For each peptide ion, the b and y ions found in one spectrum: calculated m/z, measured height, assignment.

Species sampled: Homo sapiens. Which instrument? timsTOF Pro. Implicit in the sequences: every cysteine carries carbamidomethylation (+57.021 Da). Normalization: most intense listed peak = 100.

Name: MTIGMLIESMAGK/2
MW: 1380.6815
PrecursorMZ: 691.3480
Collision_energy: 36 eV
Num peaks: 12
275.171 59 y3
403.201 63 b4
406.212 40 y4
493.244 84 y5
534.241 46 b5
622.286 100 y6
735.371 45 y7
848.455 28 y8
979.495 21 y9
1036.517 45 y10
1149.601 31 y11
1250.648 23 y12

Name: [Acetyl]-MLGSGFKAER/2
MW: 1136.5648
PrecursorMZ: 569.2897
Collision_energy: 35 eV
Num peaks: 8
287.142 48 b2
375.199 100 y3
503.294 70 y4
650.362 45 y5
707.383 25 y6
794.416 30 y7
851.437 88 y8
964.521 56 y9

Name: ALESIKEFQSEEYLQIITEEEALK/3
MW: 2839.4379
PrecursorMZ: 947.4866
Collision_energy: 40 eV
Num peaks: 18
331.234 73 y3
514.287 60 b5
589.319 47 y5
631.817 53 b11 2+
696.338 74 b12 2+
718.362 31 y6
771.425 33 b7
819.409 42 y7
834.412 68 b14 2+
854.438 100 y14 2+
898.441 40 b15 2+
932.494 65 y8
954.983 33 b16 2+
1045.578 61 y9
1046.552 50 b9
1173.636 25 y10
1262.626 52 b11
1391.669 31 b12

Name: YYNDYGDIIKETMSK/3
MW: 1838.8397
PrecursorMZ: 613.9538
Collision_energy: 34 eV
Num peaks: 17
234.145 83 y2
466.233 72 y4
475.273 99 y8 2+
532.786 70 y9 2+
556.204 52 b4
561.297 65 y10 2+
595.276 92 y5
642.829 89 y11 2+
700.342 60 y12 2+
723.371 99 y6
757.364 48 y13 2+
836.455 100 y7
838.895 64 y14 2+
949.539 65 y8
1064.566 42 y9
1121.587 24 y10
1284.650 40 y11

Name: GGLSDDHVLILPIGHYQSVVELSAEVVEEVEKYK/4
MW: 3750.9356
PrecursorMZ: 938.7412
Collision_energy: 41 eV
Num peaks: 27
310.176 26 y2
438.271 100 y3
560.803 69 b11 2+
561.806 22 y9 2+
567.314 24 y4
609.330 62 b12 2+
626.327 59 y10 2+
666.382 47 y5
705.362 32 y12 2+
762.912 49 b15 2+
781.348 31 b8
795.425 24 y6
894.432 28 b9
908.473 52 b17 2+
924.467 18 y7
969.009 67 y17 2+
1001.523 40 b19 2+
1007.516 27 b10
1023.536 29 y8
1051.057 36 b20 2+
1115.579 46 b21 2+
1120.600 41 b11
1122.604 27 y9
1172.121 61 b22 2+
1251.647 31 y10
1268.152 22 y22 2+
1316.679 43 y23 2+

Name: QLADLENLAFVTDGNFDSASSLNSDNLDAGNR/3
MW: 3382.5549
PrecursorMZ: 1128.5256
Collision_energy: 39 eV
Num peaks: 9
346.183 100 y3
532.247 59 y5
897.468 53 b8
961.433 83 y9
968.505 81 b9
1075.476 69 y10
1085.468 63 y21 2+
1208.536 76 y23 2+
1214.642 73 b11

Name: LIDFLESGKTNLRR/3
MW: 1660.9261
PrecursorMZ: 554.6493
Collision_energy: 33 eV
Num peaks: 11
227.175 47 b2
530.797 8 y9 2+
558.347 40 y4
587.339 29 y10 2+
659.395 82 y5
660.873 77 y11 2+
718.386 53 y12 2+
774.928 100 y13 2+
787.490 63 y6
844.511 50 y7
1060.586 39 y9

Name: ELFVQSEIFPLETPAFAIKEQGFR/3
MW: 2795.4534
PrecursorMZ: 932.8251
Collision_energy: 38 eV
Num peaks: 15
390.202 100 b3
474.767 58 y8 2+
489.271 43 b4
617.329 61 b5
632.346 50 y11 2+
704.361 62 b6
764.405 46 y6
833.404 57 b7
852.459 79 y15 2+
925.994 85 y16 2+
946.488 23 b8
982.536 41 y17 2+
1090.573 78 y19 2+
1093.556 28 b9
1154.602 43 y20 2+